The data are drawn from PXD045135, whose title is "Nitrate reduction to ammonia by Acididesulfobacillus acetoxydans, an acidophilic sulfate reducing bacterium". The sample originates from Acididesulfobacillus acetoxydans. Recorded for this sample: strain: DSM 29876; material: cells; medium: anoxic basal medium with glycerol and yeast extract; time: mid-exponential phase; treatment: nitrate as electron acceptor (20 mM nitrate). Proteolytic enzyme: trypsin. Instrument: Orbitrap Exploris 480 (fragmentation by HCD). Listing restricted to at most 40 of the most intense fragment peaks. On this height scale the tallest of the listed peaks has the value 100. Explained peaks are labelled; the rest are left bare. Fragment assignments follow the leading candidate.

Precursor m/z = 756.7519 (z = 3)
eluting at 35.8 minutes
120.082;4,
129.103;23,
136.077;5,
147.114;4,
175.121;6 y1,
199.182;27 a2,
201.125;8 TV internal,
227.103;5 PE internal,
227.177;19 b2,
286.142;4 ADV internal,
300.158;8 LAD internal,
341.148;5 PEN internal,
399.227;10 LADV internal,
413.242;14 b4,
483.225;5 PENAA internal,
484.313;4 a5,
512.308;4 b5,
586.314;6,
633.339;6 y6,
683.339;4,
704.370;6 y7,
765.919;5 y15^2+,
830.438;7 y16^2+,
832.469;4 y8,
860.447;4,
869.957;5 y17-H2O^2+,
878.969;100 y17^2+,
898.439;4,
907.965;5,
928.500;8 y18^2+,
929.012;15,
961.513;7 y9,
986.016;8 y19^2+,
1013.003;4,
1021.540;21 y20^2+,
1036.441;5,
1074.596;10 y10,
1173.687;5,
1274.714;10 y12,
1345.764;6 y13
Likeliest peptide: LLADVPENAATVIEKASQAATR
Estimated probability: 0.99
Molecular formula: C97H166N28O34; Matched intensity: 79%; Protein match: Hemerythrin HHE cation binding domain protein (DEACI_0744, A0A8S0WLN5); Residues: 187-208; Protein's organism: Acididesulfobacillus acetoxydans; Observed mass: 2267.234 Da